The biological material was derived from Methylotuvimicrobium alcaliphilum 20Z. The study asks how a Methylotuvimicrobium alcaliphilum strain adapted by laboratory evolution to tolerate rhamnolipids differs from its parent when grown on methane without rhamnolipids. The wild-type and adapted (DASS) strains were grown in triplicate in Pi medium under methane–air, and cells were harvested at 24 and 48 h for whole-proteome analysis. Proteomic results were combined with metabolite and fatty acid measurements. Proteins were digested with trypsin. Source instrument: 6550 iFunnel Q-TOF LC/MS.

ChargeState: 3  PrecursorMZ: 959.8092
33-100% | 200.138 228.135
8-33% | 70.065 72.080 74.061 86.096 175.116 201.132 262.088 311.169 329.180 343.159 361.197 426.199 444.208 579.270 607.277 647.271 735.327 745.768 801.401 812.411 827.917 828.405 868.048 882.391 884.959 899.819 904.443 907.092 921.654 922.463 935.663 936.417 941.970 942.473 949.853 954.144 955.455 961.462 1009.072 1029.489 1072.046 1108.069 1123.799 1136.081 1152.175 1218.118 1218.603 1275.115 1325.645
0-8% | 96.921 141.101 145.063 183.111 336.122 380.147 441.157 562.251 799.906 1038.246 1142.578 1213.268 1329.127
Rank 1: NLTDYGAFIDLGGIDGLLHITDMAWR, fairly high, 90%
Mods: none; Elemental formula: C130H197N33O39S; Theoretical neutral mass: 2876.4167 Da; Error: -3.8 ppm; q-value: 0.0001; From protein: 30S ribosomal protein S1 (rpsA, G4SWF8); Residues: 201-226; Species: Methylotuvimicrobium alcaliphilum; Neutral mass: 2876.406 Da; Residues the ladder does not order: N1-L2, G6-A7, D10-L11, G12-L17, H19-A24
Annotation: a2 (200.138), b2 (228.135), immonium L/I (86.096), y24^2 (1325.645), y19^2 (1072.046), y17^2 13C (942.473), y21^2 (1136.081), b3 (329.180), b7 (735.327), y17^2 (941.970), precursor-NH3^3 (954.144), b4 (444.208), b5 (607.277), b4-H2O (426.199), y15^2 (827.917), y2 (361.197), immonium T (74.061), a5 (579.270), b3-H2O (311.169), y1 (175.116), internal DLGG (343.159), b8 (882.391), y23^2 (1275.115), y8 (1029.489), b6-NH3 (647.271), y9 (1142.578)